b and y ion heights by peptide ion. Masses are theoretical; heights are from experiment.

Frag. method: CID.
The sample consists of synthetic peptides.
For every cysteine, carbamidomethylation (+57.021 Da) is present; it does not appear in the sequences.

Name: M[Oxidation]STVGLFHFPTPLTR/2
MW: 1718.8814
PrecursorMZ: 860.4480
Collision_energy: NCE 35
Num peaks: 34
276.167 11 y2
336.122 9 b3
389.251 15 y3
416.240 7 y7++
435.191 8 b4
445.215 2 b8++
484.769 12 y8++
486.303 138 y4
492.212 5 b5
587.351 68 y5
605.296 23 b6
614.846 32 y10++
643.356 90 y11++
666.326 41 b12++
684.404 999 y6
692.890 108 y12++
722.868 8 b13++
743.414 121 y13++
752.365 38 b7
773.392 9 b14++
786.930 40 y14++
831.472 732 y7
889.424 263 b8
968.531 609 y8
1036.492 491 b9
1115.600 519 y9
1133.545 17 b10
1228.684 86 y10
1234.593 98 b11
1285.705 309 y11
1384.774 64 y12
1444.729 31 b13
1485.821 12 y13
1572.853 9 y14

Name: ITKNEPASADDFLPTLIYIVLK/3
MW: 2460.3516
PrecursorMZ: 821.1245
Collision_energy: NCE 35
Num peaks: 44
260.197 7 y2
342.190 2 b6++
343.234 12 b3
359.265 16 y3
374.752 1 y6++
377.708 5 b7++
421.224 5 b8++
457.277 8 b4
472.349 39 y4
514.256 11 b10++
571.770 33 b11++
586.320 119 b5
635.413 95 y5
645.304 136 b12++
660.420 14 y11++
683.372 14 b6
701.846 619 b13++
748.497 107 y6
750.372 53 b14++
754.409 31 b7
775.447 7 y13++
800.896 18 b15++
841.441 21 b8
857.438 58 b16++
861.581 71 y7
912.479 21 b9
938.527 34 y17++
962.628 52 y8
995.512 34 b18++
1003.048 4 y18++
1027.505 13 b10
1052.054 15 b19++
1059.681 999 y9
1101.588 34 b20++
1124.117 10 y20++
1142.532 31 b11
1172.765 79 y10
1174.641 35 y21++
1289.601 51 b12
1319.834 23 y11
1402.685 151 b13
1434.861 14 y12
1549.888 4 y13
1620.925 1 y14

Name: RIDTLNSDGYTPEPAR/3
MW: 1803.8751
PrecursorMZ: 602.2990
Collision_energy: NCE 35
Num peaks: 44
172.108 1 y3++
175.119 7 y1
193.113 2 b3++
236.629 1 y4++
246.156 2 y2
270.192 4 b2
285.156 250 y5++
300.179 9 b5++
335.680 149 y6++
343.209 122 y3
357.201 17 b6++
385.219 24 b3
400.717 16 b7++
417.211 19 y7++
445.722 9 y8++
458.230 27 b8++
472.251 48 y4
486.267 73 b4
486.741 73 b9++
503.235 11 y9++
546.751 24 y10++
568.273 252 b10++
569.304 999 y5
599.351 16 b5
618.796 495 b11++
660.315 1 y12++
667.323 6 b12++
670.352 247 y6
713.394 80 b6
731.844 62 b13++
768.352 4 y14++
780.370 3 b14++
800.426 29 b7
815.889 30 b15++
833.415 26 y7
890.437 33 y8
915.453 92 b8
972.474 75 b9
1005.464 11 y9
1092.496 2 y10
1135.538 73 b10
1206.539 1 y11
1236.585 79 b11
1462.681 1 b13

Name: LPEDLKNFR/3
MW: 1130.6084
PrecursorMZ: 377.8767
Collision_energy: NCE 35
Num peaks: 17
175.119 15 y1
211.144 30 b2
218.619 4 y3++
282.666 8 y4++
322.187 15 y2
339.208 999 y5++
340.187 177 b3
396.722 7 y6++
436.230 62 y3
455.214 504 b4
461.243 132 y7++
479.256 16 b8++
509.769 675 y8++
564.325 13 y4
568.298 15 b5
696.393 3 b6
792.436 2 y6

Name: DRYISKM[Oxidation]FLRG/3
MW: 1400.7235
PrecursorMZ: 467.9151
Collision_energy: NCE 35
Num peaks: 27
136.571 6 b2++
173.116 13 y3++
218.103 3 b3++
232.140 84 y2
272.135 57 b2
274.645 13 b4++
318.161 37 b5++
345.224 321 y3
382.208 59 b6++
384.215 134 y6++
427.731 171 y7++
435.199 163 b3
455.726 102 b7++
484.273 26 y8++
492.293 999 y4
529.260 49 b8++
548.283 495 b4
565.805 197 y9++
635.315 698 b5
639.328 811 y5
663.853 27 b10++
763.410 710 b6
767.423 37 y6
854.455 25 y7
910.445 2 b7
967.539 1 y8
1130.603 1 y9

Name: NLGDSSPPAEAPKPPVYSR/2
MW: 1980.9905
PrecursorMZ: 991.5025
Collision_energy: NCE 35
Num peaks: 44
285.156 1 b3
400.183 6 b4
425.214 37 y3
487.215 10 b5
507.790 7 y9++
524.283 10 y4
572.311 7 y10++
574.247 22 b6
607.830 12 y11++
621.336 47 y5
656.356 47 y12++
671.299 7 b7
681.338 3 b14++
704.883 999 y13++
718.388 921 y6
748.399 93 y14++
768.352 6 b8
779.399 4 b16++
791.915 614 y15++
839.389 14 b9
846.483 29 y7
849.428 42 y16++
860.931 8 b17++
877.939 143 y17++
934.481 62 y18++
943.536 544 y8
968.432 116 b10
1014.573 477 y9
1039.469 116 b11
1136.522 6 b12
1143.616 92 y10
1214.653 46 y11
1264.617 125 b13
1311.706 160 y12
1361.670 18 b14
1408.758 420 y13
1458.722 4 b15
1495.790 34 y14
1557.791 39 b16
1582.822 32 y15
1697.849 8 y16
1720.854 22 b17
1754.871 15 y17
1807.886 12 b18